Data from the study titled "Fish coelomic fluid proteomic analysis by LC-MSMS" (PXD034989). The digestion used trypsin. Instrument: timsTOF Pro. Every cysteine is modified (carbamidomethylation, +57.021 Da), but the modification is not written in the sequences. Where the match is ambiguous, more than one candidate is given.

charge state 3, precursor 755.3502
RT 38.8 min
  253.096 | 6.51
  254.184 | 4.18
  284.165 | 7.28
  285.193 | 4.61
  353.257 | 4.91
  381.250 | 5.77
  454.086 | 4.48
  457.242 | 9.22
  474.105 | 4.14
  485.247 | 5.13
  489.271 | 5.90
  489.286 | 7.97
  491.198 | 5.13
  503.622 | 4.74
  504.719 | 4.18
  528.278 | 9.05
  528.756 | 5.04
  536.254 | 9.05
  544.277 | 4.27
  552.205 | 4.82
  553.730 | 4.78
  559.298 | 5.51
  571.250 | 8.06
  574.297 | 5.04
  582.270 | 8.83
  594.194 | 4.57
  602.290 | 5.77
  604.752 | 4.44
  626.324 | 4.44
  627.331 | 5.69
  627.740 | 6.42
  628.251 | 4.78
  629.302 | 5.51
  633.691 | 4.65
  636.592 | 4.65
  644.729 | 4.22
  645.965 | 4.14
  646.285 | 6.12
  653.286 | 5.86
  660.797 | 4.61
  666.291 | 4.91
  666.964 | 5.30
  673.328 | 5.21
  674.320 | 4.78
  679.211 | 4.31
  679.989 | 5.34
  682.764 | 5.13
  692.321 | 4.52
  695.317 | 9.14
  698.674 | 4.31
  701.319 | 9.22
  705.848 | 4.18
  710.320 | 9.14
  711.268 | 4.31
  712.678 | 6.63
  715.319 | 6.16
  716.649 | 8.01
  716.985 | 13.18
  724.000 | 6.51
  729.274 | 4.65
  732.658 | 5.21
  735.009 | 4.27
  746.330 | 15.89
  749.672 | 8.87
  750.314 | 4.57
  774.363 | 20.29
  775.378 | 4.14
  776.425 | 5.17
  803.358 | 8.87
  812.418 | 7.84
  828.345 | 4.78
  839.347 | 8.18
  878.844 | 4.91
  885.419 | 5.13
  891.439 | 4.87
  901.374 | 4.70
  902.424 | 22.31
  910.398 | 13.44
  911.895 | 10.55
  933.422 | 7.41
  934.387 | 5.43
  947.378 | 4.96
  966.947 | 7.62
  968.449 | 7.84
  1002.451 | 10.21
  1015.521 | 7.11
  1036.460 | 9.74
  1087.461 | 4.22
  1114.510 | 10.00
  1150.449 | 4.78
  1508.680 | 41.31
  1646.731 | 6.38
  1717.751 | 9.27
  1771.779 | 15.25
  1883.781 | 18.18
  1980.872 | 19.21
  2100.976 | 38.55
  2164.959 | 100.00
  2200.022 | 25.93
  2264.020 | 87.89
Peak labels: 353.257 a4, 381.250 b4, 491.198 internal THHD, 528.278 b5, 536.254 y4, 666.291 y16(3+), 673.328 y5, 746.330 y12(2+), 749.672 precursor-NH3(3+), 774.363 y6, 803.358 y13(2+), 902.424 y7, 933.422 b16(2+), 1015.521 y8, 1150.449 b10, 1883.781 y15, 1980.872 b17, 2164.959 y18, 2264.020 precursor
Putative peptide: VPAIM(+15.99)MNM(+15.99)DDVLQTHHDHK (75%); VPAIMM(+15.99)NM(+15.99)DDVLQTHHDHK (20%)
The peaks do not settle the modification site.